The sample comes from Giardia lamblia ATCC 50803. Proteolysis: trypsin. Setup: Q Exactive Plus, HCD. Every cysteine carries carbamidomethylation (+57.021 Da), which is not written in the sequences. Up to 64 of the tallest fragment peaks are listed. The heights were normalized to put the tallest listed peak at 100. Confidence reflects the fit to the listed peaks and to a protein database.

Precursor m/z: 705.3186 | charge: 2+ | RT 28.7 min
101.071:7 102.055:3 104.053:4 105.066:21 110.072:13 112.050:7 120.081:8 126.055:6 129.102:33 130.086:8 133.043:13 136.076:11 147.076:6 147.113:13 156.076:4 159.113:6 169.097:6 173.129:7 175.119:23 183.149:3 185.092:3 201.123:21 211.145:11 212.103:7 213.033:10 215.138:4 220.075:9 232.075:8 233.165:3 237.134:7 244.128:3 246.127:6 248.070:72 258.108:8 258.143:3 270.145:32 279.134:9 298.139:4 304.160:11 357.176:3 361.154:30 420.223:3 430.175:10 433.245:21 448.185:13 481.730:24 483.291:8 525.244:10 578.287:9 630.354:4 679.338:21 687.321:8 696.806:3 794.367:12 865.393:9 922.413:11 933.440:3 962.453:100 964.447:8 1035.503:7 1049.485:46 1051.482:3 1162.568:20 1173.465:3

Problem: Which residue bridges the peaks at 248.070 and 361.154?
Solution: Here the gap is 113.084, a match for leucine or isoleucine (L/I) with its residue mass of 113.084.

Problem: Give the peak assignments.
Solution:
175.119	y1
420.223	y4
578.287	y6
679.338	y7
794.367	y8
865.393	y9
962.453	y10
481.730	y10^2+
1049.485	y11
525.244	y11^2+
1162.568	y12
248.070	b2
361.154	b3
448.185	b4
430.175	b4-18
220.075	a2
696.806	precursor-17^2+
169.097	internal PA
173.129	internal LS-28
185.092	internal SP
201.123	internal LS
133.043	imm. C(cam)

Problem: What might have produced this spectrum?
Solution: SCLSPADTGTSTGR
P(correct): 0.99

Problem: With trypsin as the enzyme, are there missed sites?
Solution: The peptide contains none.

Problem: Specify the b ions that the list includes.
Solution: b2, b3 and b4.

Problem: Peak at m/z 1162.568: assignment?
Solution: m/z 1162.568 is y12: the last 12 residues (LSPADTGTSTGR), charge 1+.